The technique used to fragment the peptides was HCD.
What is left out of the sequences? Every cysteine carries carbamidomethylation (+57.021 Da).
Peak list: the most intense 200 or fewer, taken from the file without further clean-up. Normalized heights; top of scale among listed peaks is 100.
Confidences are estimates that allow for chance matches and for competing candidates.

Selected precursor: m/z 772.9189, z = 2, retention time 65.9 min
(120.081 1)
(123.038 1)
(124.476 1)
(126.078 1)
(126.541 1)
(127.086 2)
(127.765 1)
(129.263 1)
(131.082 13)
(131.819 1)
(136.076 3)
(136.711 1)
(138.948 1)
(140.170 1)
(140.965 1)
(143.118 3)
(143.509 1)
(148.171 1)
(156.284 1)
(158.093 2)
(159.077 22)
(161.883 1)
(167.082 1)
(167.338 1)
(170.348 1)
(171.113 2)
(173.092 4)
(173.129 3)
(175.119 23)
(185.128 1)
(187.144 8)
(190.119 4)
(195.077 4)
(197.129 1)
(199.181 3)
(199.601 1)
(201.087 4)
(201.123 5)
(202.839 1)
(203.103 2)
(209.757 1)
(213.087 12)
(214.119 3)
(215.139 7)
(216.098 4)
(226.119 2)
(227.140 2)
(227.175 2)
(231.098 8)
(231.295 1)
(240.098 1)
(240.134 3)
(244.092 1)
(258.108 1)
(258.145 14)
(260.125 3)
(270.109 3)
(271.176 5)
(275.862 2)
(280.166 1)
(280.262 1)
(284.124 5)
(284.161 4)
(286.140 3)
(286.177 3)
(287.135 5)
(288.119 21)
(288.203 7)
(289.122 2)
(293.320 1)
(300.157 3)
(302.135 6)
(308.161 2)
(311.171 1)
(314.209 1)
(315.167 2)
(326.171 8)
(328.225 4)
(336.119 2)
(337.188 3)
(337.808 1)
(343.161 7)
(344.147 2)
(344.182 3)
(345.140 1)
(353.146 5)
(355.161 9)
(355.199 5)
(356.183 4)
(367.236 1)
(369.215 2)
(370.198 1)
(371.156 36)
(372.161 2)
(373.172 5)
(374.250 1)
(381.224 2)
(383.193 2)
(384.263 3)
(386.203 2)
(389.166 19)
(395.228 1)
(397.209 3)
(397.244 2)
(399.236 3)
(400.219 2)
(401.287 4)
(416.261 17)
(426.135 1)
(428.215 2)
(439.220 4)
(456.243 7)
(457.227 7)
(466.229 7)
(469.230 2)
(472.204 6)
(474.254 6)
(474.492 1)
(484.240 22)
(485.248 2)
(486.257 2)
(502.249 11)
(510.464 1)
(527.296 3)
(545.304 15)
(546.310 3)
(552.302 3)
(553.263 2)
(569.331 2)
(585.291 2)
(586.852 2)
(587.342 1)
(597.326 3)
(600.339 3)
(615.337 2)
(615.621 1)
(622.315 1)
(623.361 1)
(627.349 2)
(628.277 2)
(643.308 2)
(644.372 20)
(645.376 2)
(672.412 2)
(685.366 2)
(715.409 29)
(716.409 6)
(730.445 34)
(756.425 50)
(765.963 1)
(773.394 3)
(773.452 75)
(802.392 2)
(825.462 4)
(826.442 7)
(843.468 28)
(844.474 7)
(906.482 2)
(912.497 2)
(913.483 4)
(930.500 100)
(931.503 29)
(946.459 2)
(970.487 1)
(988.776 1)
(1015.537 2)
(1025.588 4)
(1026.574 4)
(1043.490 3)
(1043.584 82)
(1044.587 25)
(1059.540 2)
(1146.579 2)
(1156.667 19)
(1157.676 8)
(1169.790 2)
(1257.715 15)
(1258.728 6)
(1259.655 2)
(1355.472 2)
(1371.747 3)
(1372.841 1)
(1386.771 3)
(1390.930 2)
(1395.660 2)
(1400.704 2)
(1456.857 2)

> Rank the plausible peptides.
- SAETLLSQAVEQLR (0.99)

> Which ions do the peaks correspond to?
175.119 y1 | 288.203 y2 | 416.261 y3 | 545.304 y4 | 644.372 y5 | 715.409 y6 | 843.468 y7 | 930.500 y8 | 1043.584 y9 | 1156.667 y10 | 1257.715 y11 | 159.077 b2 | 288.119 b3 | 389.166 b4 | 502.249 b5 | 615.337 b6 | 158.093 y1-NH3 | 271.176 y2-NH3 | 399.236 y3-NH3 | 527.296 y4-H2O | 627.349 y5-NH3 | 825.462 y7-H2O | 826.442 y7-NH3 | 912.497 y8-H2O | 685.366 y12-NH3²⁺ | 270.109 b3-H2O | 371.156 b4-H2O | 484.240 b5-H2O | 597.326 b6-H2O | 131.082 a2 | 260.125 a3 | 474.254 a5 | 587.342 a6 | 143.118 int AV-CO | 171.113 int AV | 173.092 int AE-CO | 173.129 int LS-CO | 187.144 int TL-CO | 197.129 int TL-H2O | 199.181 int LL-CO | 201.087 int AE | 201.123 int LS | 203.103 int ET-CO | 213.087 int ET-H2O | 215.139 int TL | 216.098 int SQ | 227.175 int LL | 231.098 int ET | 240.098 int EQ-H2O | 258.108 int EQ | 284.124 int AET-H2O | 287.135 int SQA | 300.157 int AVE | 302.135 int AET | 314.209 int LLS | 326.171 int ETL-H2O | 328.225 int TLL | 344.182 int ETL | 386.203 int SQAV | 400.219 int LSQA | 428.215 int QAVE | 289.122 b3 iso1 | 372.161 b4-H2O iso1 | 485.248 b5-H2O iso1 | 546.310 y4 iso1 | 645.376 y5 iso1 | 716.409 y6 iso1 | 844.474 y7 iso1 | 931.503 y8 iso1 | 1044.587 y9 iso1 | 1157.676 y10 iso1 | 1258.728 y11 iso1

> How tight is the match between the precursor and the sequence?
Referenced to the computed m/z of 772.9176, the error is +1.7 ppm.

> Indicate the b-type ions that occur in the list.
b2, b3, b4, b5 and b6.